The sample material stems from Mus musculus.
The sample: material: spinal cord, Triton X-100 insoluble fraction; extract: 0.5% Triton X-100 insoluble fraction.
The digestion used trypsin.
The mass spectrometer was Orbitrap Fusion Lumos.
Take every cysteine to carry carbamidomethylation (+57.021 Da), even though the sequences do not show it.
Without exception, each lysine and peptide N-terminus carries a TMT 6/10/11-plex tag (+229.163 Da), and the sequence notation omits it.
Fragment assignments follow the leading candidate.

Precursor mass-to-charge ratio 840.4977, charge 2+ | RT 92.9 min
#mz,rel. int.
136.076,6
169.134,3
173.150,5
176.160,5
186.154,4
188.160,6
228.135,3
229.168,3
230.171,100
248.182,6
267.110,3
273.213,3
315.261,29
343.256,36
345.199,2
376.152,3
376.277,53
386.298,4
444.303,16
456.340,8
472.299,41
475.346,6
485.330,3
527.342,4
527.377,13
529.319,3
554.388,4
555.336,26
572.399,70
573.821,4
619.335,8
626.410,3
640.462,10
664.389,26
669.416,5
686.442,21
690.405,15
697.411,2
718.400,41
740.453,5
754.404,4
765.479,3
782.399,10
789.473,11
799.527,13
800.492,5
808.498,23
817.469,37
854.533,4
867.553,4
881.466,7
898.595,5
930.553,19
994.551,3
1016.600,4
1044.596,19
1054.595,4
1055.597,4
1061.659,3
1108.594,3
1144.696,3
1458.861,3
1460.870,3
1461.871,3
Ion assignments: 230.171: cleaved tag, 572.399: y3, 376.277: y1, 718.400: b4-CH4SO, 472.299: b2, 817.469: b5-CH4SO, 343.256: b1, 315.261: a1, 555.336: b3-CH4SO, 808.498: precursor-CH4SO²⁺, 686.442: y4, 930.553: b6-CH4SO, 1044.596: b7-CH4SO, 444.303: a2, 799.527: y5, 782.399: b4, 619.335: b3, 881.466: b5, 136.076: Imm-Y, 475.346: y2, 669.416: y4-NH3, 898.595: y6, 754.404: a4, 554.388: y3-H2O, 1108.594: b7, 994.551: b6, 228.135: internal-LN, 1061.659: y7, 1144.696: y8-CH4SO
Ranking:
1. LEM[Oxidation]YVLNPVK [0.99]
Modifications: oxidation on M3
Molecular formula: C72[13C]8H132N14[15N]2O20S
Matched intensity: 76%
Source protein: Microtubule-associated protein 1B (Map1b, P14873)
Residues: 420-429
Taxon: Mus musculus
Neutral mass: 1678.981 Da
Stretches of unproven order: none